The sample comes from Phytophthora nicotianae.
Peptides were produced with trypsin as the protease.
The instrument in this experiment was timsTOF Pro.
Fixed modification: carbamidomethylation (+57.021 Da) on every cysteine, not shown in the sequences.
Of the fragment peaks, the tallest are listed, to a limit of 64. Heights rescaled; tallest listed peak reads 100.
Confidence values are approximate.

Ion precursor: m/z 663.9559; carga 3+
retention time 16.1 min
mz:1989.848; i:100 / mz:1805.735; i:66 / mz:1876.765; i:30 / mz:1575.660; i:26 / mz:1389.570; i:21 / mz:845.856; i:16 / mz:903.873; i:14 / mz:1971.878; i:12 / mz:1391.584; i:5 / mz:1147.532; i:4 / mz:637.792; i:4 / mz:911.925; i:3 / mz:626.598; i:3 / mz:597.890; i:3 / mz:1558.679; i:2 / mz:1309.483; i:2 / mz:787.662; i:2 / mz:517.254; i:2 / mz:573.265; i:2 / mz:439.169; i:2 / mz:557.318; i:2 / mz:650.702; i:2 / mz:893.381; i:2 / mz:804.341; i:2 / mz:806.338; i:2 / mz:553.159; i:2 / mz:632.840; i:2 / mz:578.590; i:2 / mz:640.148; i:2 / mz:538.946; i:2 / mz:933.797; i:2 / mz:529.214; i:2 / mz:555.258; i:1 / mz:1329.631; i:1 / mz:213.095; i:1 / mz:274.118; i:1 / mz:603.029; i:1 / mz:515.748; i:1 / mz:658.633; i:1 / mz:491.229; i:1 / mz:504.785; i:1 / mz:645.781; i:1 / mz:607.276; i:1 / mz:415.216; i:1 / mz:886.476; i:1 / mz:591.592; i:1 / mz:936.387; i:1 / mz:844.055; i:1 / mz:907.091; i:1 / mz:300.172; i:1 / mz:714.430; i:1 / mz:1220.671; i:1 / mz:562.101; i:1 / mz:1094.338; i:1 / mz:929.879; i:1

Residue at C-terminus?
Arginine (R)

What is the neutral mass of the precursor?
With 1.00728 as the proton mass, (m/z − 1.00728) × 3 = 1988.846 Da.

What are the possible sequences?
LADDWDEDSDDRPTSPR
P(correct): 99%
Other possibilities: none found

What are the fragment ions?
{"1989.848": "prec", "1805.735": "y15", "1876.765": "y16", "1575.660": "y13", "1389.570": "y12", "845.856": "y14^2", "637.792": "y11^2", "573.265": "y10^2", "515.748": "y9^2", "929.879": "y16-H2O^2"}

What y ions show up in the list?
y9, y10, y11, y12, y13, y14, y15 and y16.